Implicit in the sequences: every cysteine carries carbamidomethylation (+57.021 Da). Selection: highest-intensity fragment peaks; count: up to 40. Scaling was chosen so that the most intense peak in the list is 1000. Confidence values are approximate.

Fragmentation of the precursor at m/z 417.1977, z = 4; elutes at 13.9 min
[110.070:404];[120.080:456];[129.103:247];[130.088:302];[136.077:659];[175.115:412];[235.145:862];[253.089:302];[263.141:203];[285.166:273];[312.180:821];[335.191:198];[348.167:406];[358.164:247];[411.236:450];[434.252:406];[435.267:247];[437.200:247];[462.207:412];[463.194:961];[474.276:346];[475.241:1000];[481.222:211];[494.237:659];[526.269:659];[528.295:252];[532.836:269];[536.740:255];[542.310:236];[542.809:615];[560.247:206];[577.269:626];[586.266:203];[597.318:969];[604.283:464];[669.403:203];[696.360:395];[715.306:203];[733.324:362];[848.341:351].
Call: QVHDPQLDEEYHR
Confidence: 0.99
Modified residues: none; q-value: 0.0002; Neutral mass: 1664.762 Da; Stretches of unproven order: Q1-P5, L7-D8, H12-R13
Fragment annotation: 475.241: y_3 | 463.194: b_4-NH3 | 312.180: y_2 | 136.077: imm(Y) | 577.269: b_5 | 604.283: y_4 | 462.207: b_4-H2O | 348.167: b_3-NH3 | 110.070: imm(H) | 733.324: y_5 | 536.740: y_8-NH3²⁺ | 358.164: y_5-H2O²⁺ | 481.222: y_7²⁺ | 560.247: b_5-NH3 | 586.266: y_4-H2O

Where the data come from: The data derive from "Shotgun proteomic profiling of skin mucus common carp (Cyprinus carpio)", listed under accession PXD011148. Species sampled: Cyprinus carpio. Conditions of this sample: material: skin mucus; treatment: non-exposed control; group: non-exposed control. Protease used: trypsin. MS/MS acquired on TripleTOF 5600.